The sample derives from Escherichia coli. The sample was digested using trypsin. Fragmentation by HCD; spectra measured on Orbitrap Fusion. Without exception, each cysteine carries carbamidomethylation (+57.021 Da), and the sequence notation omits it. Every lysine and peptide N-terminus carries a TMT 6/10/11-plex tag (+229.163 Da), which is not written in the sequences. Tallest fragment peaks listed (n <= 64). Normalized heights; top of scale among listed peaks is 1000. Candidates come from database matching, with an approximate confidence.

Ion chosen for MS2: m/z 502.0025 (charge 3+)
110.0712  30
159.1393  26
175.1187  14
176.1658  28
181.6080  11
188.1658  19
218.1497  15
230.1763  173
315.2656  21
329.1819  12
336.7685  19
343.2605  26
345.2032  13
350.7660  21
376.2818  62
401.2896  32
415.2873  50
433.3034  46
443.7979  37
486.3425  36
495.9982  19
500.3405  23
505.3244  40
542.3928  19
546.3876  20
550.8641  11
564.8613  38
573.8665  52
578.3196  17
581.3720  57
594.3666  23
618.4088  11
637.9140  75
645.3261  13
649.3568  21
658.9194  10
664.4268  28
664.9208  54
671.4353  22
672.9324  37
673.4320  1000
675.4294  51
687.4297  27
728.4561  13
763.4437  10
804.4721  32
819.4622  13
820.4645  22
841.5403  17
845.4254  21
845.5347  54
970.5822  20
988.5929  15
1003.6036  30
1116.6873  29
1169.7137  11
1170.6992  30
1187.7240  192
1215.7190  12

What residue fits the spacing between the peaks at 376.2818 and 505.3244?
The distance between the peaks is 129.0426, which fits the residue mass of glutamate (E), 129.0426.

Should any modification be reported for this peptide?
No.

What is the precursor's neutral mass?
M = (m/z − 1.00728) × 3 = 1502.986 Da.

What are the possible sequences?
LKEGIEK 99%

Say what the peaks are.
{"315.2656": "a1", "343.2605": "b1", "350.7660": "b2^2+", "376.2818": "y1", "415.2873": "b3^2+", "443.7979": "b4^2+", "495.9982": "precursor-18^3+", "500.3405": "b5^2+", "505.3244": "y2", "564.8613": "b6^2+", "581.3720": "y6^2+", "618.4088": "y3", "675.4294": "y4", "804.4721": "y5"}